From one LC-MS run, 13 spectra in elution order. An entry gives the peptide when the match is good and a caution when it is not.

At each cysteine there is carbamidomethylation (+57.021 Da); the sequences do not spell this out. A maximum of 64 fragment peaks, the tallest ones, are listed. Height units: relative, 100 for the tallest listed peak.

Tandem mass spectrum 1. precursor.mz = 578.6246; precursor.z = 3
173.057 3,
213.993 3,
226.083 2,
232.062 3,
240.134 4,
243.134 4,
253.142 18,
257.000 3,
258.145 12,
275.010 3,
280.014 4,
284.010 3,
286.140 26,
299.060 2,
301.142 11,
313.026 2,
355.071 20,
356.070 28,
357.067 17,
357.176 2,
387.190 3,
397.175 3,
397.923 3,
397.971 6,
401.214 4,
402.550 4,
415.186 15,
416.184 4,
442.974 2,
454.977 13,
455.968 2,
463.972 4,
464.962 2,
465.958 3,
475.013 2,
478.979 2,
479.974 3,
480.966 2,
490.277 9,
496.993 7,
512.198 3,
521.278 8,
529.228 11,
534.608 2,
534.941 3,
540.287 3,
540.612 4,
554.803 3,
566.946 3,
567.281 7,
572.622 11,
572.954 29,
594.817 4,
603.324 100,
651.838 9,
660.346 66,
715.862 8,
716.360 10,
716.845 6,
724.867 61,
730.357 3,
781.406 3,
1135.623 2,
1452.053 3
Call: N[Deamidated]GLENPEGGAHKKPER 99%
Ions assigned: 401.214 y3, 490.277 y9^2, 554.803 y10^2, 603.324 y11^2, 660.346 y12^2, 724.867 y13^2, 781.406 y14^2, 521.278 y14^3, 540.287 y15^3, 173.057 b2, 286.140 b3, 415.186 b4, 529.228 b5, 715.862 b14^2, 594.817 y11-17^2, 651.838 y12-17^2, 716.360 y13-17^2, 397.175 b4-18, 512.198 b5-17, 258.145 a3, 387.190 a4, 572.622 p-18^3, 572.954 p-17^3, 243.134 LE internal, 357.176 LEN internal

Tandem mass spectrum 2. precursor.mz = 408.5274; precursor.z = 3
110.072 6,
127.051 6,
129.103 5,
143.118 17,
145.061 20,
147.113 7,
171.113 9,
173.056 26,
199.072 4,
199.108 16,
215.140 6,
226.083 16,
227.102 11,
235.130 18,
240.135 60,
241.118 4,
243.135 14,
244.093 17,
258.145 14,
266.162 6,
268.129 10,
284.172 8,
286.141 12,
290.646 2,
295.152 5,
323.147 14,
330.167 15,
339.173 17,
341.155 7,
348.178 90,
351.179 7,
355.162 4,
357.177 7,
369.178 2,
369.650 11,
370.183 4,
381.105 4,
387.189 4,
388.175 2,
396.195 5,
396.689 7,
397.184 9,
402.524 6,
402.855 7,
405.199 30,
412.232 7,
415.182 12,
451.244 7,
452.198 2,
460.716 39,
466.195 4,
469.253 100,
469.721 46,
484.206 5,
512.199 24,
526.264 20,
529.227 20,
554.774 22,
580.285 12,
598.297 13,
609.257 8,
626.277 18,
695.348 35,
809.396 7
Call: N[Deamidated]GLENPEGGAHK 99%
Ions assigned: 147.113 y1, 284.172 y2, 412.232 y4, 469.253 y5, 235.130 y5^2, 598.297 y6, 695.348 y7, 348.178 y7^2, 809.396 y8, 405.199 y8^2, 469.721 y9^2, 526.264 y10^2, 351.179 y10^3, 554.774 y11^2, 370.183 y11^3, 173.056 b2, 286.141 b3, 415.182 b4, 529.227 b5, 626.277 b6, 129.103 y1-18, 266.162 y2-18, 580.285 y6-18, 290.646 y6-18^2, 339.173 y7-18^2, 396.195 y8-18^2, 396.689 y8-17^2, 460.716 y9-18^2, 268.129 b3-18, 512.199 b5-17, 609.257 b6-17, 145.061 a2, 258.145 a3, 387.189 a4, 402.524 p-18^3, 402.855 p-17^3, 143.118 GL-28 internal, 171.113 GL internal, 199.108 PE-28 internal, 215.140 LE-28 internal, 226.083 EN-18 internal, 227.102 PE internal, 243.135 LE internal, 244.093 EN internal, 323.147 GGAH internal, 357.177 LEN internal, 110.072 imm(H)

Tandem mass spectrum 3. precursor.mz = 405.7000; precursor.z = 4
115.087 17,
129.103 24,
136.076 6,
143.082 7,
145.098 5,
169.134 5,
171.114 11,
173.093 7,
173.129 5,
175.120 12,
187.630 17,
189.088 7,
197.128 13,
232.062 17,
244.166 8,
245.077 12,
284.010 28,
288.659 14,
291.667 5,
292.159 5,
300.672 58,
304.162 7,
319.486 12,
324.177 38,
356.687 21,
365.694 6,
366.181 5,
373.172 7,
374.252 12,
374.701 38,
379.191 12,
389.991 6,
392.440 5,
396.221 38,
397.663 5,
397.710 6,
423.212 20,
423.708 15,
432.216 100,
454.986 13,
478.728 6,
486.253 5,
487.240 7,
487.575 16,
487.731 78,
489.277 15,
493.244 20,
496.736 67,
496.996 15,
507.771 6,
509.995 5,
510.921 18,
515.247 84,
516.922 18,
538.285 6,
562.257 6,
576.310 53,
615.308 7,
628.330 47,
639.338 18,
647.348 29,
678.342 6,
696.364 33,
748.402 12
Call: AAKQ[Deamidated]DIEDTASDAKR 90%
Ions assigned: 175.120 y1, 374.252 y3, 187.630 y3^2, 489.277 y4, 576.310 y5, 288.659 y5^2, 647.348 y6, 324.177 y6^2, 748.402 y7, 374.701 y7^2, 432.216 y8^2, 496.736 y9^2, 493.244 y13^3, 516.922 y14^3, 143.082 b2, 515.247 b5, 628.330 b6, 379.191 b7^2, 365.694 y7-18^2, 423.212 y8-18^2, 487.731 y9-18^2, 115.087 a2, 145.098 TA-28 internal, 173.093 TA internal, 245.077 Q[Deamidated]D internal, 373.172 KQ[Deamidated]D internal, 486.253 KQ[Deamidated]DI internal

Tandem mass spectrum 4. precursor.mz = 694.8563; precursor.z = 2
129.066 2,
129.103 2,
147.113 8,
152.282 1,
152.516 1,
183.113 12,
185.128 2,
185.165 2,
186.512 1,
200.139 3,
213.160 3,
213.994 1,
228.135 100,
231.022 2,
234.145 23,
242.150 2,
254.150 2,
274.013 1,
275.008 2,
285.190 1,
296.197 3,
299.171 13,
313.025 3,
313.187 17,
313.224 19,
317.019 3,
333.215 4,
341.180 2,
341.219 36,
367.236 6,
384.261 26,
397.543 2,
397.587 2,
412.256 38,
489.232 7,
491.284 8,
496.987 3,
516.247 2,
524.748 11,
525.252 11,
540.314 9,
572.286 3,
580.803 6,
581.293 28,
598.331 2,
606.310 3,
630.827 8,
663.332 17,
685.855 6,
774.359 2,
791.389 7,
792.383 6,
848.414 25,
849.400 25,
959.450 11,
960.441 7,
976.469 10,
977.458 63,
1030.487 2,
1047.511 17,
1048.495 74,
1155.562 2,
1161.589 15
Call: GAVLAQGQ[Deamidated]GDGTVSK 85%; else GAVLAQ[Deamidated]GQGDGTVSK 10%
The doubt is over which residue is modified.
Ions assigned, assuming the first: 147.113 y1, 234.145 y2, 333.215 y3, 491.284 y5, 606.310 y6, 663.332 y7, 792.383 y8, 849.400 y9, 977.458 y10, 489.232 y10^2, 1048.495 y11, 524.748 y11^2, 1161.589 y12, 581.293 y12^2, 630.827 y13^2, 129.066 b2, 228.135 b3, 341.219 b4, 412.256 b5, 540.314 b6, 1155.562 b13, 129.103 y1-18, 774.359 y8-18, 959.450 y10-18, 960.441 y10-17, 1030.487 y11-18, 572.286 y12-18^2, 200.139 a3, 313.224 a4, 384.261 a5, 685.855 p-18^2, 185.128 LA internal, 185.165 VL-28 internal, 213.160 VL internal, 313.187 LAQ internal, 525.252 y11^2 13C

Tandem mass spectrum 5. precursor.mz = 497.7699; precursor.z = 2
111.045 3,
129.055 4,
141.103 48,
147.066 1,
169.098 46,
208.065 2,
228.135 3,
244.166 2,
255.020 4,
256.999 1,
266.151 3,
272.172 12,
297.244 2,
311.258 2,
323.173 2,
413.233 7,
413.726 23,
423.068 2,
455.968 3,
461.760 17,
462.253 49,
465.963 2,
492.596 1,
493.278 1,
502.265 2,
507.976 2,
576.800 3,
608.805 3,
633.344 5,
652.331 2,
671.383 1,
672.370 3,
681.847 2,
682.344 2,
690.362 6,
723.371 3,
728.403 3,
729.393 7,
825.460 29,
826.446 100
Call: APPGGLTQ[Deamidated]PR 99%
Ions assigned: 272.172 y2, 502.265 y4, 672.370 y6, 729.393 y7, 826.446 y8, 413.726 y8^2, 462.253 y9^2, 169.098 b2, 266.151 b3, 323.173 b4, 493.278 b6, 723.371 b8, 141.103 a2, 228.135 GGL internal

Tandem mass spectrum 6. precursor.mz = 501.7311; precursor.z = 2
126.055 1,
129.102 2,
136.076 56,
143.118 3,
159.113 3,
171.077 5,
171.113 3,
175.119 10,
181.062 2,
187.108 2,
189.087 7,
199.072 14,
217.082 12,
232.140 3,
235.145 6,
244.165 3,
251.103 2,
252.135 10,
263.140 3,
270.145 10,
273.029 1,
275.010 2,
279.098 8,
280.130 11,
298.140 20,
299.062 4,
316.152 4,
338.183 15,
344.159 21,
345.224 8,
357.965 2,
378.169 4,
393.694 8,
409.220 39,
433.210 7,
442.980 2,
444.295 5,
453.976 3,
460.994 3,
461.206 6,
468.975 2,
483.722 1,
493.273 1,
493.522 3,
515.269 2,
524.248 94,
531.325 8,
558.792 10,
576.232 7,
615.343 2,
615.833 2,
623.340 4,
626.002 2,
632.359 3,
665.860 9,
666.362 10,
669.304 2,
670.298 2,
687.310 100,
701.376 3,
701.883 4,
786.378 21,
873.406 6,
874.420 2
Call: Q[Deamidated]SVYDAYR 99%
Ions assigned: 175.119 y1, 338.183 y2, 409.220 y3, 524.248 y4, 687.310 y5, 344.159 y5^2, 786.378 y6, 393.694 y6^2, 873.406 y7, 217.082 b2, 316.152 b3, 669.304 y5-18, 199.072 b2-18, 298.140 b3-18, 461.206 b4-18, 576.232 b5-18, 189.087 a2, 159.113 SV-28 internal, 187.108 SV internal, 235.145 VY-28 internal, 251.103 YD-28 internal, 263.140 VY internal, 279.098 YD internal, 378.169 VYD internal, 136.076 imm(Y)

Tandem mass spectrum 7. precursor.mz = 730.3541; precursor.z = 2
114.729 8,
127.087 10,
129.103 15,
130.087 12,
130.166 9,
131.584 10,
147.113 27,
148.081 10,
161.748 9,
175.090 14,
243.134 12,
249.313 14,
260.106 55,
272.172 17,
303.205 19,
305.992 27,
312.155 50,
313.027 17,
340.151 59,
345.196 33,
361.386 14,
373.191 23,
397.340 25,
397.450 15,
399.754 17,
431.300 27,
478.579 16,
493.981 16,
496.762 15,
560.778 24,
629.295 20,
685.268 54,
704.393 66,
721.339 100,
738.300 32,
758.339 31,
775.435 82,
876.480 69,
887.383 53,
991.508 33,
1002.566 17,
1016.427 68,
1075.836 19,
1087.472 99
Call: [Gln->pyro-Glu]-QDIEDTASDAKRK 99%
Ions assigned: 147.113 y1, 431.300 y3, 704.393 y6, 775.435 y7, 876.480 y8, 991.508 y9, 560.778 y10^2, 340.151 b3, 685.268 b6, 130.087 y1-17, 738.300 b7-18, 312.155 a3, 721.339 p-18^2, 243.134 IE internal

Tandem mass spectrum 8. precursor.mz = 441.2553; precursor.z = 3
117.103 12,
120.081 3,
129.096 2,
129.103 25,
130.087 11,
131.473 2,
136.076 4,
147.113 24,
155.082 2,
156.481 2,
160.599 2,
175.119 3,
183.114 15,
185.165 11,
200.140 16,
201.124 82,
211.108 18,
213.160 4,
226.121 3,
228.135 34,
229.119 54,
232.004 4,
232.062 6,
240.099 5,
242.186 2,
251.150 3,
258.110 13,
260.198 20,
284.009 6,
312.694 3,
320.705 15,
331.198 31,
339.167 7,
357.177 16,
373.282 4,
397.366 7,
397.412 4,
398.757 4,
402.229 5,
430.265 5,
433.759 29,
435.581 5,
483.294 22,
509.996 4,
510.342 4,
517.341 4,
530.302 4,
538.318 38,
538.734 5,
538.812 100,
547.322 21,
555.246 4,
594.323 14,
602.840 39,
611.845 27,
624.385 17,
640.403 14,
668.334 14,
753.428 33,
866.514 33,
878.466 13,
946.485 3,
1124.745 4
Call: VQ[Deamidated]QVIENHILK 70%; else VQQ[Deamidated]VIENHILK 30%
The doubt is over which residue is modified.
Ions assigned, assuming the first: 147.113 y1, 260.198 y2, 373.282 y3, 510.342 y4, 624.385 y5, 312.694 y5^2, 753.428 y6, 866.514 y7, 433.759 y7^2, 483.294 y8^2, 547.322 y9^2, 611.845 y10^2, 229.119 b2, 357.177 b3, 129.103 y1-18, 130.087 y1-17, 242.186 y2-18, 538.318 y9-18^2, 538.812 y9-17^2, 602.840 y10-18^2, 211.108 b2-18, 339.167 b3-18, 201.124 a2, 435.581 p-17^3, 185.165 VI-28 internal, 200.140 QV-28 internal, 213.160 VI internal, 228.135 QV internal, 251.150 HI internal, 258.110 Q[Deamidated]Q internal

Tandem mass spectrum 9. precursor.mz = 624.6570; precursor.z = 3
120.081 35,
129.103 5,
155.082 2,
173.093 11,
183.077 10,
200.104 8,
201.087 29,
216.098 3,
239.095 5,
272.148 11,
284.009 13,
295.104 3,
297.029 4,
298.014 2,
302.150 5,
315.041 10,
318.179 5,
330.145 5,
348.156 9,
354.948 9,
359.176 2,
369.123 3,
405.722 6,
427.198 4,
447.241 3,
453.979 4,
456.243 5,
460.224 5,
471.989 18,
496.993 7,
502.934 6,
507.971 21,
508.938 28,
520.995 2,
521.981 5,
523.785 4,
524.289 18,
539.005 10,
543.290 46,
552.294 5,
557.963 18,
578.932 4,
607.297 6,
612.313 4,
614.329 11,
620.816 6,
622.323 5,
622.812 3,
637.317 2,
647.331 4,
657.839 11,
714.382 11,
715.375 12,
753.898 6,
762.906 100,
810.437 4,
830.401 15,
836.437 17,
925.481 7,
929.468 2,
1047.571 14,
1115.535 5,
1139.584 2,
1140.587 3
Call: EAFPLAKGEVDTAPQGNK 99%
Ions assigned: 318.179 y3, 543.290 y5, 272.148 y5^2, 614.329 y6, 715.375 y7, 830.401 y8, 929.468 y9, 1115.535 y11, 622.323 y12^2, 657.839 y13^2, 714.382 y14^2, 762.906 y15^2, 508.938 y15^3, 836.437 y16^2, 557.963 y16^3, 201.087 b2, 348.156 b3, 129.103 y1-18, 753.898 y15-18^2, 183.077 b2-18, 330.145 b3-18, 427.198 b4-18, 925.481 b9-18, 1139.584 b11-18, 620.816 b12-18^2, 173.093 a2, 120.081 imm(F)

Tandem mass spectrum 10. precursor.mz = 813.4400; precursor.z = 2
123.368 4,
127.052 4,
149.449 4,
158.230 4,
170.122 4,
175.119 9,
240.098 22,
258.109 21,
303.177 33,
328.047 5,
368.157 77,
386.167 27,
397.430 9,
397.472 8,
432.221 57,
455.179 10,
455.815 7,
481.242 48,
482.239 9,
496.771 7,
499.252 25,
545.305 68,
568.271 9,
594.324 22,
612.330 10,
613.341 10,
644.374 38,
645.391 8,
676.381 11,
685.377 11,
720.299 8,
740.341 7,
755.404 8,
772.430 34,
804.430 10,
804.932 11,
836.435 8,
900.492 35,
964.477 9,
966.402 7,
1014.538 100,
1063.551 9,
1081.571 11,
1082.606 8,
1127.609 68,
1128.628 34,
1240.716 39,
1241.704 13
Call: Q[Deamidated]QQLLNQQVLEQR 85%
Ions assigned: 175.119 y1, 303.177 y2, 432.221 y3, 545.305 y4, 644.374 y5, 772.430 y6, 900.492 y7, 1014.538 y8, 1127.609 y9, 1240.716 y10, 258.109 b2, 386.167 b3, 499.252 b4, 612.330 b5, 1081.571 b9, 755.404 y6-17, 240.098 b2-18, 368.157 b3-18, 481.242 b4-18, 594.324 b5-18, 836.435 b7-18, 964.477 b8-18, 1063.551 b9-18, 804.430 p-18^2, 804.932 p-18^2 13C

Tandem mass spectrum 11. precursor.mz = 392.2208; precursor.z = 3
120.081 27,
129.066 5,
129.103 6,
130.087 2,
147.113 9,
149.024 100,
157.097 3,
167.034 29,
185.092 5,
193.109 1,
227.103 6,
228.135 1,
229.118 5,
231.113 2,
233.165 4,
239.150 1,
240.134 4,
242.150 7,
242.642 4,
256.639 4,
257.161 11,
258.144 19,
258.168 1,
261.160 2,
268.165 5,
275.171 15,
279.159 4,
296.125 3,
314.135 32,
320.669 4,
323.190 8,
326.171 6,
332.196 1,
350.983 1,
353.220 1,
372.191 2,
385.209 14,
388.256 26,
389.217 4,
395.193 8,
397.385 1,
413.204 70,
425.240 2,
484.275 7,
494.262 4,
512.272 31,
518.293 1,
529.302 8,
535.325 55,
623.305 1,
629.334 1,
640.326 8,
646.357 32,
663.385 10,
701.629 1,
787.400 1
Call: SPEVVQFLQK 99%
Ions assigned: 147.113 y1, 275.171 y2, 388.256 y3, 535.325 y4, 268.165 y4^2, 663.385 y5, 332.196 y5^2, 185.092 b2, 314.135 b3, 413.204 b4, 512.272 b5, 640.326 b6, 787.400 b7, 129.103 y1-18, 130.087 y1-17, 257.161 y2-18, 258.144 y2-17, 518.293 y4-17, 646.357 y5-17, 296.125 b3-18, 395.193 b4-18, 494.262 b5-18, 623.305 b6-17, 157.097 a2, 385.209 a4, 484.275 a5, 227.103 PE internal, 228.135 VQ internal, 229.118 EV internal, 233.165 FL-28 internal, 242.150 LQ internal, 261.160 FL internal, 326.171 PEV internal, 389.217 QFL internal, 425.240 PEVV internal, 120.081 imm(F)

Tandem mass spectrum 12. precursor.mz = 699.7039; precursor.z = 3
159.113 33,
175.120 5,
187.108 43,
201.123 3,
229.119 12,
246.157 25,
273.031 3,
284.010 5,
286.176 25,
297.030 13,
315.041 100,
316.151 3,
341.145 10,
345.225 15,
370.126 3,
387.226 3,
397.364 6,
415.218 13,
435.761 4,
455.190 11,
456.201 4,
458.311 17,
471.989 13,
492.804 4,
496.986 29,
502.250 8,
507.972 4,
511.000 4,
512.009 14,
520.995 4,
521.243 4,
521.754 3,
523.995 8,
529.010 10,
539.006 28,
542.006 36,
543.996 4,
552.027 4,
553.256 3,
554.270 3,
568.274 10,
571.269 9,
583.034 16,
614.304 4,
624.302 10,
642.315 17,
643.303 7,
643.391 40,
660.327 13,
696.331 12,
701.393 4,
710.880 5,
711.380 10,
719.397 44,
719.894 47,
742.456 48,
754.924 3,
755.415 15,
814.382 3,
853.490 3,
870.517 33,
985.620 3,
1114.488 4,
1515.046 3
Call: SVVESSAPGAN[Deamidated]NLQVNALVAR 55%; else SVVESSAPGANN[Deamidated]LQVNALVAR 40%
The doubt is over which residue is modified.
Ions assigned, assuming the first: 175.120 y1, 246.157 y2, 345.225 y3, 458.311 y4, 643.391 y6, 742.456 y7, 870.517 y8, 435.761 y8^2, 719.397 y14^2, 754.924 y15^2, 187.108 b2, 286.176 b3, 415.218 b4, 502.250 b5, 660.327 b7, 814.382 b9, 1114.488 b12, 853.490 y8-17, 710.880 y14-17^2, 571.269 b6-18, 642.315 b7-18, 159.113 a2, 387.226 a4, 201.123 VE-28 internal, 229.119 VE internal, 316.151 VES internal, 341.145 PGAN[Deamidated] internal, 455.190 PGAN[Deamidated]N internal, 568.274 PGAN[Deamidated]NL internal, 719.894 y14^2 13C

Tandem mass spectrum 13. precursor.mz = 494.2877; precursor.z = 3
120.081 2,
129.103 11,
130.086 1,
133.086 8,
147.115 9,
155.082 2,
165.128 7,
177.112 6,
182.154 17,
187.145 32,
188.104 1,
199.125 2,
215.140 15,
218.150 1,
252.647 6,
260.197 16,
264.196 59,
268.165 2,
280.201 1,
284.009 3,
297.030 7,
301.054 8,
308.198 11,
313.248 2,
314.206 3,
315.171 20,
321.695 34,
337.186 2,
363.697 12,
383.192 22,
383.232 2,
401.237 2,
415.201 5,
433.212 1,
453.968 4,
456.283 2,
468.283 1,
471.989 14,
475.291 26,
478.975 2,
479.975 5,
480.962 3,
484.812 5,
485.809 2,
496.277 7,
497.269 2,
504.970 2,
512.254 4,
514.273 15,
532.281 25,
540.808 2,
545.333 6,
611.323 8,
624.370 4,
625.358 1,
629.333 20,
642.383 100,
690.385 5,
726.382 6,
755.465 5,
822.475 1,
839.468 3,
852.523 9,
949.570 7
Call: TLVSMPPLPGLDLK 99%
Ions assigned: 147.115 y1, 260.197 y2, 545.333 y5, 642.383 y6, 321.695 y6^2, 755.465 y7, 852.523 y8, 949.570 y9, 475.291 y9^2, 540.808 y10^2, 215.140 b2, 314.206 b3, 401.237 b4, 532.281 b5, 629.333 b6, 726.382 b7, 839.468 b8, 129.103 y1-18, 130.086 y1-17, 624.370 y6-18, 625.358 y6-17, 383.232 b4-18, 514.273 b5-18, 611.323 b6-18, 187.145 a2, 155.082 PG internal, 268.165 LPG internal, 308.198 PPL internal, 383.192 PGLD internal, 415.201 VSMP internal, 496.277 PGLDL internal

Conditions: Species of origin: Homo sapiens. Digestion enzyme: trypsin. Ion dissociation was performed by HCD.